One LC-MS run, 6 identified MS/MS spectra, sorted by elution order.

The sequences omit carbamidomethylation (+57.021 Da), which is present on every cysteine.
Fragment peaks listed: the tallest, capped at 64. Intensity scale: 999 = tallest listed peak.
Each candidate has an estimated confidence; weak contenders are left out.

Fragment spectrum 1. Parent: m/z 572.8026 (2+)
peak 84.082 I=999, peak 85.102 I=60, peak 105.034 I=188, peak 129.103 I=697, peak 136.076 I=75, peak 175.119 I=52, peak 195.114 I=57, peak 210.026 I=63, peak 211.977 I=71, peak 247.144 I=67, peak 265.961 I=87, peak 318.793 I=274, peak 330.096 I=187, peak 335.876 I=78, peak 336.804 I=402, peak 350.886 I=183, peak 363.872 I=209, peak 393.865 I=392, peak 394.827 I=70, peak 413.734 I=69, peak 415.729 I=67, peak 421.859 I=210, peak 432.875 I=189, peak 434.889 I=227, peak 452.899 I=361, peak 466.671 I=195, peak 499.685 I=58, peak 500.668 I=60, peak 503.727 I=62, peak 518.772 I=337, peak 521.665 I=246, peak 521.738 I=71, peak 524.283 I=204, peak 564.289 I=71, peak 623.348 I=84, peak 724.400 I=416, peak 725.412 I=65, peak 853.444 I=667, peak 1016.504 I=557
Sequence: KYETVYVSR
Probability: 0.99
Peak labels: 175.119 y1 +R | 524.283 y4 +YVS | 623.348 y5 +V | 724.400 y6 +T | 853.444 y7 +E | 1016.504 y8 +Y | 564.289 precursor-NH3 2+ | 84.082 immonium K-NH3 | 136.076 immonium Y

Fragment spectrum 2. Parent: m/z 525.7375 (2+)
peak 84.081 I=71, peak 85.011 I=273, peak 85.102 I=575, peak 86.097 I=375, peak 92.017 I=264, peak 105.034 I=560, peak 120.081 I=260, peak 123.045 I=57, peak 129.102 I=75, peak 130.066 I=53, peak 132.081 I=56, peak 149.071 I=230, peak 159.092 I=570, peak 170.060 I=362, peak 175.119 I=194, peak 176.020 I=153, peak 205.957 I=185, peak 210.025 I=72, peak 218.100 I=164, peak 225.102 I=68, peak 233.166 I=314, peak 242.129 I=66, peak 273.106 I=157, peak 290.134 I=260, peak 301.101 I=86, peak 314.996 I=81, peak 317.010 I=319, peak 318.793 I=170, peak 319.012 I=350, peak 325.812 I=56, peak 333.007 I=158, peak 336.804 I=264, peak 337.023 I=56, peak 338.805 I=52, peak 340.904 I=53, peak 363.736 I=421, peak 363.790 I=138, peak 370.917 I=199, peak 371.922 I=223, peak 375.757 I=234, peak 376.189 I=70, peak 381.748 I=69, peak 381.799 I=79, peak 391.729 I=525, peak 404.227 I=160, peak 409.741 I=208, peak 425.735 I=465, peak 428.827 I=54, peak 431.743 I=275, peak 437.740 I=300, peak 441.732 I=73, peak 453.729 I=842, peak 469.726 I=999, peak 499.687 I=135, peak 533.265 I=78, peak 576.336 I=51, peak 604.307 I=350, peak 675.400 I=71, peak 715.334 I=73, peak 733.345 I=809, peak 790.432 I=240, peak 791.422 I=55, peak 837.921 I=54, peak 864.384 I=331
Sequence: WMEAETQR
Probability: 0.99
Peak labels: 175.119 y1 +R | 404.227 y3 +TQ | 533.265 y4 +E | 604.307 y5 +A | 733.345 y6 +E | 864.384 y7 +M | 715.334 y6-H2O | 290.134 a2 | 159.092 immonium W

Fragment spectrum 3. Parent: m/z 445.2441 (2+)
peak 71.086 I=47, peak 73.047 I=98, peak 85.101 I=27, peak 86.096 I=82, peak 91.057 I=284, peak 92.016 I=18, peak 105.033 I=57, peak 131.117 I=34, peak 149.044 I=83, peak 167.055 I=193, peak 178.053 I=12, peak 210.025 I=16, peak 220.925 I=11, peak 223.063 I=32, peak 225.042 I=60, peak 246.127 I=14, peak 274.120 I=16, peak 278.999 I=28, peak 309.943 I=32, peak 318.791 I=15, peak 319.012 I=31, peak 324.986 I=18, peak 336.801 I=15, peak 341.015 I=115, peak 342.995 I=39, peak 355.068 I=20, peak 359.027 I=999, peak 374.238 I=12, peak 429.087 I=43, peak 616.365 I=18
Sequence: LCIEVQK
Probability: 0.85
Peak labels: 374.238 y3 +VQK | 616.365 y5 +IE | 274.120 b2 +LC | 246.127 a2 | 86.096 immonium L/I

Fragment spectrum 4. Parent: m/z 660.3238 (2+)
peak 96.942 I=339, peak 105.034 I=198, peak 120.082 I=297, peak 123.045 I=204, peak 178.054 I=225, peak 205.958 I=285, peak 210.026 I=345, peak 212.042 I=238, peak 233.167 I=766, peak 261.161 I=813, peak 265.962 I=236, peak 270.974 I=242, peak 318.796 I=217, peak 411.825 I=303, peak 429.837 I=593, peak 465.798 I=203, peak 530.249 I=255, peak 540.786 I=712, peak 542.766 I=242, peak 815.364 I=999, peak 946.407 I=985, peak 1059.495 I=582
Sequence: FLIMGSHTEER
Probability: 0.90
Peak labels: 815.364 y7 | 946.407 y8 +M | 1059.495 y9 +I | 530.249 y9 2+ | 261.161 b2 +FL | 233.167 a2 | 120.082 immonium F

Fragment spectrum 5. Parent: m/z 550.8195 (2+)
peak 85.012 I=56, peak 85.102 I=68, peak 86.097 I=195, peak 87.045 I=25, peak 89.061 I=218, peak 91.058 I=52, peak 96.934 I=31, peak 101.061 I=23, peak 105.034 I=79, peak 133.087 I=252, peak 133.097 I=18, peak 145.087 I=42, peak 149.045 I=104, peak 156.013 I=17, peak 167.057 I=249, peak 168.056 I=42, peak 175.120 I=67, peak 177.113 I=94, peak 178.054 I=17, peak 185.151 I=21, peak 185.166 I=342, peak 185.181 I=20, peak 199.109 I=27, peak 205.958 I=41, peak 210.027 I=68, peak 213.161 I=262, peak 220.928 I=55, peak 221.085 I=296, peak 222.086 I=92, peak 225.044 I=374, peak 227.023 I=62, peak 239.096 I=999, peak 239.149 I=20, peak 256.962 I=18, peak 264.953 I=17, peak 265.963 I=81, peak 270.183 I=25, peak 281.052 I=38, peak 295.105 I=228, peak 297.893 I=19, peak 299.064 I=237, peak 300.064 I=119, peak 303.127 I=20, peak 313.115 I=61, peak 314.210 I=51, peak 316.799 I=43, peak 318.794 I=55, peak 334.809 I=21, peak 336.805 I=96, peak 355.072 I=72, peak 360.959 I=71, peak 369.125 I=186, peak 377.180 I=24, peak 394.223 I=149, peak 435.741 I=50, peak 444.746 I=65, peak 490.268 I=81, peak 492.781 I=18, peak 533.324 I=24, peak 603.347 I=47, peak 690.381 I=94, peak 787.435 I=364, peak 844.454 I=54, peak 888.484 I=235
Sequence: VITPSIISDR
Probability: 0.99
Peak labels: 175.120 y1 +R | 377.180 y3 +SD | 490.268 y4 +I | 603.347 y5 +I | 690.381 y6 +S | 787.435 y7 +P | 394.223 y7 2+ | 888.484 y8 +T | 444.746 y8 2+ | 213.161 b2 +VI | 314.210 b3 +T | 435.741 y8-H2O 2+ | 185.166 a2 | 86.097 immonium L/I

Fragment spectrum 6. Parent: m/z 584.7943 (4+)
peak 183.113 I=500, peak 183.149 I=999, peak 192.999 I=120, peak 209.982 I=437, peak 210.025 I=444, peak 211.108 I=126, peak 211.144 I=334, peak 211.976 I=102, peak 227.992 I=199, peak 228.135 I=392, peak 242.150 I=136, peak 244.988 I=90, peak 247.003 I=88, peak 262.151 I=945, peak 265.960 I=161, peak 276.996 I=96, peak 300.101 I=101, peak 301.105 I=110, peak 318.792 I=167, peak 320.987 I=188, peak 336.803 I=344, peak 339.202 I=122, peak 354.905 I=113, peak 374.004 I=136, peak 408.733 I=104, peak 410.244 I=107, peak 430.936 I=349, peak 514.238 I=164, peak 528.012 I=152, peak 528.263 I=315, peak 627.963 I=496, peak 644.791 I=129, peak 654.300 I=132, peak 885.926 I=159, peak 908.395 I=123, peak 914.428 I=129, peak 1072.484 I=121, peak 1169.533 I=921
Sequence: LNPLQAFFVHPSAANNTHDSR
Probability: 0.90
Peak labels: 262.151 y2 +SR | 514.238 y4 +HD | 1072.484 y10 | 1169.533 y11 +P | 885.926 y16 2+ | 528.012 y19 4+ +PLQ | 228.135 b2 +LN | 644.791 y12-H2O 2+ | 211.108 b2-NH3 | 339.202 PLQ internal | 410.244 PLQA internal | 528.263 y19 4+ 13C

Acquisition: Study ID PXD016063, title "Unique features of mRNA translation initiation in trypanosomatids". The study's record names Leishmania tarentolae and Trypanosoma cruzi strain CL Brener. The study determines the cryo-EM structure of the 43S pre-initiation complex from Trypanosoma cruzi and compares features with mammals. Mass spectrometry identified the protein composition of purified initiation complexes, including a kinetoplastid-specific DDX60-like helicase. The peptides come from proteins digested with trypsin. Instrument for these spectra: Q Exactive.